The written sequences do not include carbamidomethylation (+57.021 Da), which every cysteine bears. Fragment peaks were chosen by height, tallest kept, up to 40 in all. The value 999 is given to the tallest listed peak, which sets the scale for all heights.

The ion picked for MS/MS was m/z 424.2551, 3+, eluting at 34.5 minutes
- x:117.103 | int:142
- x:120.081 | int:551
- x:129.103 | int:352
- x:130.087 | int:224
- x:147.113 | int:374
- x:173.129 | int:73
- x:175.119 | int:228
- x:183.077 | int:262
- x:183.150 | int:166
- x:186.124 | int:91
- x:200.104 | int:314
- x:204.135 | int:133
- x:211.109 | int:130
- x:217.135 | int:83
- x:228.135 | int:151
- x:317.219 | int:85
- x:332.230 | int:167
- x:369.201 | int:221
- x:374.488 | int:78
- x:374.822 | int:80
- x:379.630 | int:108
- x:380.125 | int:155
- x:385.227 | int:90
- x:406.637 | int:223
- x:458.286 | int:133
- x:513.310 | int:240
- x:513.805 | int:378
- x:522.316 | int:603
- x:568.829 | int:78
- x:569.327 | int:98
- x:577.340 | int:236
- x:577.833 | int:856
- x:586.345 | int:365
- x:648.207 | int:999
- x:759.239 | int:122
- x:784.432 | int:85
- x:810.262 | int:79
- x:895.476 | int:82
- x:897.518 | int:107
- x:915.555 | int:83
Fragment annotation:
577.833 y(10)-NH3(2+)
522.316 y(9)(2+)
513.805 y(9)-NH3(2+)
147.113 y(1)
586.345 y(10)(2+)
129.103 y(1)-H2O
513.310 y(9)-H2O(2+)
577.340 y(10)-H2O(2+)
130.087 y(1)-NH3
369.201 b(6)-NH3(2+)
228.135 b(2)
458.286 y(8)(2+)
211.109 b(2)-NH3
317.219 y(3)
Best hit: VQQLERSIGLK
Match confidence: confident
Alternative assignments: -
Modifications: none
Matched intensity: 48%
Backbone bonds with an ion: 5 of 10
Protein: TNF receptor-associated factor 2 (TRAF2, Q12933)
Position in protein: 321-331
Taxon: Homo sapiens
Order taken from the database: L4-I8, G9-L10

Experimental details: The sample analysed here came from Homo sapiens. Digestion protease: trypsin. Ion dissociation was performed by HCD.